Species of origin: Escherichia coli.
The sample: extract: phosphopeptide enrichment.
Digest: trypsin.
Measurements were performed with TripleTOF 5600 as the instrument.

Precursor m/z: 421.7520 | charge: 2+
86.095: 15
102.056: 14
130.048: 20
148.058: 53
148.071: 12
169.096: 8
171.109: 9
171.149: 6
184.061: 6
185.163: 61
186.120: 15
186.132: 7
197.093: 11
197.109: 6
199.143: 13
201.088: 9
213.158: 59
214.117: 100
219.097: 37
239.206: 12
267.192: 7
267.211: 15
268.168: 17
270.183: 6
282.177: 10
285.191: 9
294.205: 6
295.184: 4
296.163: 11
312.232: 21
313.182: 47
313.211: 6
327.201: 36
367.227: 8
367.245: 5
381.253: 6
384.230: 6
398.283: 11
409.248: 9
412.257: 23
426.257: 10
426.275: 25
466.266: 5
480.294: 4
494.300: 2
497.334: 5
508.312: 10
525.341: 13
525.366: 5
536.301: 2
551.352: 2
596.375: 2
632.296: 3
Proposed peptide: VIVNVVAE (secure, 99%)
Mods: none
Molecular formula: C38H67N9O12
Calculated monoisotopic mass: 841.4909 Da
Precursor mass error: -1.7 ppm
Share of listed intensity explained: 65%
Backbone bonds with an ion: 6 of 7
Source protein: Large ribosomal subunit protein bL9 (rplI, P0A7R3)
Location: 142-149
Neutral mass: 841.489 Da
Residues whose order the peaks leave open: V1-I2
Ion assignments: 86.10 (L/I immonium), 102.06 (E immonium), 130.05 (y1-H2O), 148.06 (y1), 171.15 (int(VV-CO)), 185.16 (a2), 199.14 (int(VV)), 201.09 (y2-H2O), 213.16 (b2), 214.12 (int(VN)), 219.10 (y2), 270.18 (int(VVA)), 312.23 (b3), 327.20 (int(IVN)), 409.25 (b4-NH3), 412.26 (int(VNVV)), 426.28 (b4), 508.31 (b5-NH3), 525.34 (b5)